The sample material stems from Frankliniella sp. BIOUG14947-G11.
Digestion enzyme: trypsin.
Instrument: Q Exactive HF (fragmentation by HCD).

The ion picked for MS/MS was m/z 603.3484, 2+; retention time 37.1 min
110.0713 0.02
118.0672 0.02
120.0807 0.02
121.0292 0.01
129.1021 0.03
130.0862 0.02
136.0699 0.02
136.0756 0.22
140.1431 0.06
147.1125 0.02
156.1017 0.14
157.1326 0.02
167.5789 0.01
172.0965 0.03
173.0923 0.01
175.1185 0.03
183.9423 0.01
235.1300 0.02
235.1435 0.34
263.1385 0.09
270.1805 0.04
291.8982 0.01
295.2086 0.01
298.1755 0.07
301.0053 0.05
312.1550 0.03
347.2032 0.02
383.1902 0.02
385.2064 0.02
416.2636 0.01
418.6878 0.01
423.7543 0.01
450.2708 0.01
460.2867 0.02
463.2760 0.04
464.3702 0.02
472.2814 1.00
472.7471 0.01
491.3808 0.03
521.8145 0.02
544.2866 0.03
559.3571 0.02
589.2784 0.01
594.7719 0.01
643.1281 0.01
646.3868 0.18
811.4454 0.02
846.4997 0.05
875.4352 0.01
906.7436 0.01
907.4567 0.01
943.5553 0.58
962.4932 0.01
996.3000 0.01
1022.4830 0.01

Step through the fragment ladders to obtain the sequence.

Precursor m/z 603.3484 at 2+ works out to 1204.682 Da neutral mass.

Reading from the C-terminal end, the y series starts at water plus a proton (19.018):
y1 175.1185: +156.1007 = R
y3 347.2032: +172.0847 = possibly A + T (order not shown)
y4 460.2867: +113.0835 = L/I
y5 559.3571: +99.0704 = V
y6 646.3868: +87.0297 = S
y 846.4997: +200.1129 = possibly L/I + S, or T + V (order not shown)
y 943.5553: +97.0556 = P
Difference between MH+ and the last y ion: 262.13 = possibly V + Y (order not shown)

Together the steps give {262.13}P{200.1129}SVL{172.0847}R, with each open stretch written as its mass. L is written for L/I.

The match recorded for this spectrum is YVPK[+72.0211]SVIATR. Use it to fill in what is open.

YV weighs 262.132, for the gap of 262.13.
K[+72.0211] weighs 200.116, for the gap of 200.1129.
AT weighs 172.085, for the gap of 172.0847.
Peptide mass: 1204.682 Da (calculated).

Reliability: highly likely
Ions assigned: 175.12 (y1 +R), 347.20 (y3 +AT), 460.29 (y4 +I), 559.36 (y5 +V), 646.39 (y6 +S), 846.50 (y7 +K[+72.0211]), 423.75 (y7(2+)), 943.56 (y8 +P), 472.28 (y8(2+)), 521.81 (y9(2+) +V), 263.14 (b2 +YV), 463.28 (y8-18(2+)), 235.14 (a2), 173.09 (int. AT), 270.18 (int. PK[+72.0211]-28), 298.18 (int. PK[+72.0211]), 385.21 (int. PK[+72.0211]S), 136.08 (immonium Y)